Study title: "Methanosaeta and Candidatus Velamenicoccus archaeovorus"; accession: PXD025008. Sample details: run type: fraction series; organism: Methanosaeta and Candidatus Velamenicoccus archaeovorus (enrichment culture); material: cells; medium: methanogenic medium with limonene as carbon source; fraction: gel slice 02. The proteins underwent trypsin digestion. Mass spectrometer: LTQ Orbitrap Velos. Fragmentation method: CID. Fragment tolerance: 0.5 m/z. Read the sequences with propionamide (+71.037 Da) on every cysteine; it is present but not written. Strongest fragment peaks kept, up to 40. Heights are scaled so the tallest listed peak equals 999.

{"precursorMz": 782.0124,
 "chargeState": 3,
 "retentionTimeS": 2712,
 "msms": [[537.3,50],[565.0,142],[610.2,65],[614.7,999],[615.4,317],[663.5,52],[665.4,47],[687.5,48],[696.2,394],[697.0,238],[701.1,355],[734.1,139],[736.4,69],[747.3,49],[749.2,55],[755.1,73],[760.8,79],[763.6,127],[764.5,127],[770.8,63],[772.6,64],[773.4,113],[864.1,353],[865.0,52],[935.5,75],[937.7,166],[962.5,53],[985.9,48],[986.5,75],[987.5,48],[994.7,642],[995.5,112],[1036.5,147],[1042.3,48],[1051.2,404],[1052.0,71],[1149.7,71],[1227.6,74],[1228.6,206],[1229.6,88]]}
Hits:
  SGVLNM[+15.9949]NDYDGN[+0.9840]GYYFNAGKK (confidence 0.45)
  SGVLNM[+15.9949]NDYDGNGYYFN[+0.9840]AGKK (confidence 0.35)
The peaks do not settle the modification site.
Neutral mass: 2343.015 Da
Labelled peaks for the first candidate: 994.7: y17^2+ | 1051.2: y18^2+ | 701.1: y18^3+ | 864.1: y15^2+ | 937.7: y16^2+ | 734.1: y19^3+ | 962.5: b17-H2O^2+